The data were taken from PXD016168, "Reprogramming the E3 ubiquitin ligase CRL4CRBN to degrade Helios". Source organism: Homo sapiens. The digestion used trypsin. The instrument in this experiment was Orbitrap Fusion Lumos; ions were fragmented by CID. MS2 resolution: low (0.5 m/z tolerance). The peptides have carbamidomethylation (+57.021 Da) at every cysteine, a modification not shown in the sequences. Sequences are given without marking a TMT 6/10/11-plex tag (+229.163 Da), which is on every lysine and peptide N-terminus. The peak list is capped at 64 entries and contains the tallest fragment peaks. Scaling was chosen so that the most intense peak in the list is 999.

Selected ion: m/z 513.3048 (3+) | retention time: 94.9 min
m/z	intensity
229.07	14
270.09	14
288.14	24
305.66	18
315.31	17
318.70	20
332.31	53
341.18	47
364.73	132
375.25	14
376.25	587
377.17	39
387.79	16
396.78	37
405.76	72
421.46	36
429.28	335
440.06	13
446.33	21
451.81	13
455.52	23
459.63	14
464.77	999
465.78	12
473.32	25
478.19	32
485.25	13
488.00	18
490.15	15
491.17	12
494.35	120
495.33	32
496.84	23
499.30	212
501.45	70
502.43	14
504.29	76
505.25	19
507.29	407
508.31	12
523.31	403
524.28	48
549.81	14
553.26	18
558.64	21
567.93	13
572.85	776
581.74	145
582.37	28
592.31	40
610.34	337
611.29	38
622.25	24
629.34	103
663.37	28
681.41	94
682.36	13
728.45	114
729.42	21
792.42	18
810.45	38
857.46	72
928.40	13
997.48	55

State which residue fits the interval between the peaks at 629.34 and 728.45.
The peaks are 99.11 apart, matching valine (V) with residue mass 99.07.

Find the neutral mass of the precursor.
1536.893 Da [(m/z − 1.00728) × 3].

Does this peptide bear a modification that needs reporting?
No modifications to list.

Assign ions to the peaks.
y(1) +K	376.25
y(2) +F	523.31
y(3) +S	610.34
y(4) +A	681.41
y(4)^2+	341.18
y(5) +E	810.45
y(5)^2+	405.76
b(5)	629.34
b(6) +V	728.45
b(6)^2+	364.73
b(7) +E	857.46
b(7)^2+	429.28
b(8)^2+ +A	464.77
b(10)^2+ +SF	581.74
y(3)-H2O	592.31
y(4)-H2O	663.37
y(5)-H2O^2+	396.78
y(6)-H2O^2+	446.33
b(9)-H2O	997.48
b(9)-H2O^2+	499.30
b(10)-H2O^2+	572.85
a(3)	473.32
precursor-H2O^3+	507.29
y(1) iso1	377.17
y(2) iso1	524.28
y(3) iso1	611.29
y(4) iso1	682.36
b(6) iso1	729.42

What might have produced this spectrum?
TAVGAVEASFK
P(correct): 99%